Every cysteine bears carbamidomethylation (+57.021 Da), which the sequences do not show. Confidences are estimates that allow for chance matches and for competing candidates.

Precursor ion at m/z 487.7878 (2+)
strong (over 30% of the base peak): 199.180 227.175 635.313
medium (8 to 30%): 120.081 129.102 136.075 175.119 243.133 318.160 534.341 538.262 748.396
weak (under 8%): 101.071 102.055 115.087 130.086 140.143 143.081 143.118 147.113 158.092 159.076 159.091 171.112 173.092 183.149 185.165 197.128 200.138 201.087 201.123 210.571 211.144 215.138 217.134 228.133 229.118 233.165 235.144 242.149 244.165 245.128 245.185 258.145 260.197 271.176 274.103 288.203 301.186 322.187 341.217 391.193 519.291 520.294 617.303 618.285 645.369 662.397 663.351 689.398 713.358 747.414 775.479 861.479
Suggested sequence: ILIPFSER
Probability: 0.99
Modifications: none
Calculated mass: 973.5597 Da
Mass error: +1.4 ppm
Measured neutral mass: 973.561 Da
Order taken from the database: S6-E7
Identified fragments:
175.119 y1+
391.193 y3+
538.262 y4+
635.313 y5+
318.160 y5++
748.396 y6+
861.479 y7+
227.175 b2+
158.092 y1-NH3+
617.303 y5-H2O+
618.285 y5-NH3+
199.180 a2+
183.149 internal IP-CO
211.144 internal IP
217.134 internal PF-CO
245.128 internal PF
102.055 E immonium
120.081 F immonium

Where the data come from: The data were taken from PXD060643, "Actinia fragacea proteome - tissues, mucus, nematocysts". The origin of the sample is Actinia fragacea. Recorded for this sample: material: nematocysts; extract: SDT buffer protein extract, trypsin digest. Proteolytic enzyme: trypsin. Instrument for these spectra: Q Exactive HF.